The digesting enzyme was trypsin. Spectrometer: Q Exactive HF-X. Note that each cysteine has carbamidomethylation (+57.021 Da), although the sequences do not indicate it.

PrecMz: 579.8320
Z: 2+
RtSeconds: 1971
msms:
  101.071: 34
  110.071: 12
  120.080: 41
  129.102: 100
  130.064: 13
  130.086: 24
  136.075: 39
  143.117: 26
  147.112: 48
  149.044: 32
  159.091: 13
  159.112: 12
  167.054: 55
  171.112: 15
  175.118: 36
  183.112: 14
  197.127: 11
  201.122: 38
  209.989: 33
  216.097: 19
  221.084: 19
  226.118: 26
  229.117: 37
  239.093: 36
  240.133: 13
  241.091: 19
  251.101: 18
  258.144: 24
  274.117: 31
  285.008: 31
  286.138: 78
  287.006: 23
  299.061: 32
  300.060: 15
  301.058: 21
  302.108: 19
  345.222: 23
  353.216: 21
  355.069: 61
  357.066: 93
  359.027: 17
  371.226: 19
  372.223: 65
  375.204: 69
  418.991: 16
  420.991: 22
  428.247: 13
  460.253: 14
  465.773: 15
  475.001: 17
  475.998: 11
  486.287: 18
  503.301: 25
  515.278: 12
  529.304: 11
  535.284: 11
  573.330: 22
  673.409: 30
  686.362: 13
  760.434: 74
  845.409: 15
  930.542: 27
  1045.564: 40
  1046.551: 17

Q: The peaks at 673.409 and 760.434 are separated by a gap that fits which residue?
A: The two peaks differ by 87.025; this matches serine (S), residue mass 87.032.

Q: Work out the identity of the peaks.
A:
147.112  y1+ +K
375.204  y3+ +PM
503.301  y4+ +K
673.409  y6+ +GI
760.434  y7+ +S
930.542  y9+ +GL
465.773  y9++
1045.564  y10+ +D
229.117  b2+ +ID
286.138  b3+ +G
129.102  y1-H2O+
130.086  y1-NH3+
201.122  a2+
258.144  a3+
371.226  internal LSGI

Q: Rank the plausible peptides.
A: IDGLSGIKPMK [confident, 99%]

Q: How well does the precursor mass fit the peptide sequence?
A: Theory gives m/z 579.8312; the error is then +1.4 ppm.